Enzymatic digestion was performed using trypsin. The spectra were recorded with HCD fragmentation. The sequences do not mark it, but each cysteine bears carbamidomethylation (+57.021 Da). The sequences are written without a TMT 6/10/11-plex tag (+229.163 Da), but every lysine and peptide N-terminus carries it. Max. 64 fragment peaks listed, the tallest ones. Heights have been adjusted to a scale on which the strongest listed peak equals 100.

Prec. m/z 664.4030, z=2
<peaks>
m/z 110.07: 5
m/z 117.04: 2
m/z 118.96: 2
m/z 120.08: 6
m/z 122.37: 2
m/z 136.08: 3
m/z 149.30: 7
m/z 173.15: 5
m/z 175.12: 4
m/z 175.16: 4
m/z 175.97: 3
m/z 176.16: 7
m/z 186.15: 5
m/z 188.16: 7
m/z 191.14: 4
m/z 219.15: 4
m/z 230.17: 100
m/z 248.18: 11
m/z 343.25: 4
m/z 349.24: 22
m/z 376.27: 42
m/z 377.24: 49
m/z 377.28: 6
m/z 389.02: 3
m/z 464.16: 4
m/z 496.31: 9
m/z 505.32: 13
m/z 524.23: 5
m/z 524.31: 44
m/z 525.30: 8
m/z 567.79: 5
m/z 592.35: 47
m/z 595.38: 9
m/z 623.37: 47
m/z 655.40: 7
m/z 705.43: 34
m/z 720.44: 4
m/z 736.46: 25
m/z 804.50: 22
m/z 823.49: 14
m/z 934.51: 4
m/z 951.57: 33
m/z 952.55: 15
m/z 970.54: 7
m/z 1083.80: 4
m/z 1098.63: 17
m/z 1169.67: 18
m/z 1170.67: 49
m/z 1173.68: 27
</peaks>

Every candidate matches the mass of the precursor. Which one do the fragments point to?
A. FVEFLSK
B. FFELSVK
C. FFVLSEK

Selected: C, FFVLSEK. Tally of matched b and y ions: 4 for A, 6 for B and 11 for C.

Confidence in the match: high, 99%
Identified fragments: y1 = 376.27, y2 = 505.32, y3 = 592.35, y4 = 705.43, y5 = 804.50, y6 = 951.57, b1 = 377.24, b2 = 524.31, b3 = 623.37, b4 = 736.46, b5 = 823.49, a1 = 349.24, a2 = 496.31, a3 = 595.38, prec-H2O²⁺ = 655.40, F immonium = 120.08, intact tag = 230.17